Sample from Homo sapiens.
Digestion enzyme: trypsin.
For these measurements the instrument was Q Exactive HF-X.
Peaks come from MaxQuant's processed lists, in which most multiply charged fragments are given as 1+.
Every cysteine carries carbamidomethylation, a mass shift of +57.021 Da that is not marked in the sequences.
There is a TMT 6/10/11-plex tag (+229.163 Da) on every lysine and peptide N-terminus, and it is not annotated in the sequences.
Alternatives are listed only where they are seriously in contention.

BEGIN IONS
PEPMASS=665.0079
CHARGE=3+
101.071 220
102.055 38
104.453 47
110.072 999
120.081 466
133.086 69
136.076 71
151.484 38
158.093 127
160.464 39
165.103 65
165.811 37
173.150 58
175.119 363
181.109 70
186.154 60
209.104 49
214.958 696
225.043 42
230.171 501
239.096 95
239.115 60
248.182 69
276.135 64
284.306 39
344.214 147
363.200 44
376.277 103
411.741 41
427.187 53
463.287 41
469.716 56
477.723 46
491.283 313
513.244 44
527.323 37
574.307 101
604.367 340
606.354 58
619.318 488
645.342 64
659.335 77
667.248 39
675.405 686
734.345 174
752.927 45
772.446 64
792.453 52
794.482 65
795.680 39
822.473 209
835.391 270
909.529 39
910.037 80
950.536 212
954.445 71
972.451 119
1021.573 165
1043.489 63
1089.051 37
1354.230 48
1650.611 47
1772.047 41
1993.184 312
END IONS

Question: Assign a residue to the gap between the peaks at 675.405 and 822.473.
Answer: The distance between the peaks is 147.068, which fits the residue mass of phenylalanine (F), 147.068.

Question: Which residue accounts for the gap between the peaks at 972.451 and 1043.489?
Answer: Gap 71.038: alanine (A), residue mass 71.037.

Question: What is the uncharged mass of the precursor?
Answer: That works out to 1992.002 Da: (m/z − 1.00728) × 3.

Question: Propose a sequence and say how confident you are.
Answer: NFIAFQAHTDGQASTR
Confidence: 99%

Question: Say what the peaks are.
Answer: imm. H 110.072, b4 675.405, tag ion 230.171, y6 619.318, imm. F 120.081, y1 175.119, b3 604.367, b2 491.283, y8 835.391, imm. Q 101.071, b6 950.536, b5 822.473, y7 734.345, b7 1021.573, b1 344.214, y1-NH3 158.093, y9 972.451, precursor-NH3+++ 659.335, y9-H2O 954.445, internal-AH-CO 181.109, a5 794.482, internal-FQ 276.135, y10 1043.489, internal-HT 239.115, internal-AH 209.104, y9-H2O++ 477.723, y3 363.200, y10-H2O++ 513.244, a2 463.287

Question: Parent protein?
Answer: DNA excision repair protein ERCC-6 (ERCC6, Q03468), residues 1433 to 1448.

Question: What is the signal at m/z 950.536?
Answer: m/z 950.536 = b6; the first 6 residues (NFIAFQ), charge 1+.

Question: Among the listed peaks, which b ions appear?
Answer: b1, b2, b3, b4, b5, b6 and b7.

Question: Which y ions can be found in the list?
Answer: y1, y3, y6, y7, y8, y9 and y10.